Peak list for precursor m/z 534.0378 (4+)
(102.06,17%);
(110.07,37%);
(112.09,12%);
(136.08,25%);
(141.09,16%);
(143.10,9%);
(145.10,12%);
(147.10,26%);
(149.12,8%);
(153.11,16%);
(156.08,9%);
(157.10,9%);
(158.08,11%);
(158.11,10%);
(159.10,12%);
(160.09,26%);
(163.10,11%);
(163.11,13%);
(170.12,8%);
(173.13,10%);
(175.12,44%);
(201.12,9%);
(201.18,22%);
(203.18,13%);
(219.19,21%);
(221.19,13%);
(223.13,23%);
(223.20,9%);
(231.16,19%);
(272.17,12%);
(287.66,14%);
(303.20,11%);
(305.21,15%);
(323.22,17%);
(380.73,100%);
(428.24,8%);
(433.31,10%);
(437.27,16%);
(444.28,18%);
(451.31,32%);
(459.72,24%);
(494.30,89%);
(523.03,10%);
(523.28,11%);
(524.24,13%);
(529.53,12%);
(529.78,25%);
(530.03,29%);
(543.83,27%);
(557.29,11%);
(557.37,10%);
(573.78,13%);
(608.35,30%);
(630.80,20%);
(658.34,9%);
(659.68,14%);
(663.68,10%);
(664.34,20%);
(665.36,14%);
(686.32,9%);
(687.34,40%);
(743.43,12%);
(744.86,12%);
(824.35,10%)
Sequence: [iTRAQ8plex]-RLADINVENTEENRR
How sure: firm
Calculated monoisotopic mass: 2132.1241 Da
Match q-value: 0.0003
Precursor neutral mass: 2132.122 Da
Order not shown by the fragments: L2-A3, N9-E11, N13-R14
Marked peaks: 102.06 is immonium E, 112.09 is immonium R-17, 175.12 is y_1, 223.13 is y_3^2, 231.16 is b_1^2, 287.66 is y_4^2, 323.22 is b_3^2, 380.73 is b_4^2, 428.24 is y_3-17, 437.27 is b_5^2, 459.72 is y_7^2, 494.30 is b_6^2, 524.24 is y_8^2, 529.53 is p-18^4, 529.78 is p-17^4, 530.03 is p-17^4 M+1, 543.83 is b_7^2, 557.37 is b_2-17, 573.78 is y_9^2, 608.35 is b_8^2, 630.80 is y_10^2, 686.32 is y_5-17, 687.34 is y_11^2, 743.43 is b_4-17, 744.86 is y_12^2

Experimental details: The sample was obtained from Penaeus vannamei. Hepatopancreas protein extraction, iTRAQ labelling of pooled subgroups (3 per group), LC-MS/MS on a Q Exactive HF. The sample: material: hepatopancreas; treatment: white spot syndrome virus infection; time: 12 h post infection. The digest was prepared with trypsin. MS used: Q Exactive HF.